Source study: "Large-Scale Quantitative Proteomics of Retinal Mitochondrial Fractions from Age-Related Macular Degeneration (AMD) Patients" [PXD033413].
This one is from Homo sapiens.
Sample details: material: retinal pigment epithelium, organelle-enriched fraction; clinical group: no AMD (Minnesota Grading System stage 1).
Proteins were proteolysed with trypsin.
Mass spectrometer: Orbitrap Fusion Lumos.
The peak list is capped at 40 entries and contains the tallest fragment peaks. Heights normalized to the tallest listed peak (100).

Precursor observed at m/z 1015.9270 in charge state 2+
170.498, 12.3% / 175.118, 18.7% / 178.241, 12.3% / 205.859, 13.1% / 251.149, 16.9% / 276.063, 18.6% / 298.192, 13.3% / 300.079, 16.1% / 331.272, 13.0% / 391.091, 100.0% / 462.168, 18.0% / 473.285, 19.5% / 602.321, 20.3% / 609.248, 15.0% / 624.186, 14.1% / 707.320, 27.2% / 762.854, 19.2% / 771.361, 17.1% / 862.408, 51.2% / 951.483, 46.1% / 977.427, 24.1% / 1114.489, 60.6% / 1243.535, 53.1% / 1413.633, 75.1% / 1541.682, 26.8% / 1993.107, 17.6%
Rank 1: DC[+57.0215]DVQGLEHDMEEINAR (0.99)
Modified residues: carbamidomethylation on C2
Chemical formula: C80H127N25O33S2
Calculated monoisotopic mass: 2029.8470 Da
Bonds covered: 11 of 16
Source protein: Microtubule-actin cross-linking factor 1, isoforms 6/7 (MACF1, O94854)
Taxon: Homo sapiens
Peaks accounted for: [(391.09, "b3"), (1413.63, "y12"), (1114.49, "y9"), (1243.54, "y10"), (862.41, "y7"), (707.32, "y12++"), (1541.68, "y13"), (977.43, "y8"), (602.32, "y5"), (473.29, "y4"), (175.12, "y1"), (276.06, "b2"), (771.36, "y13++")]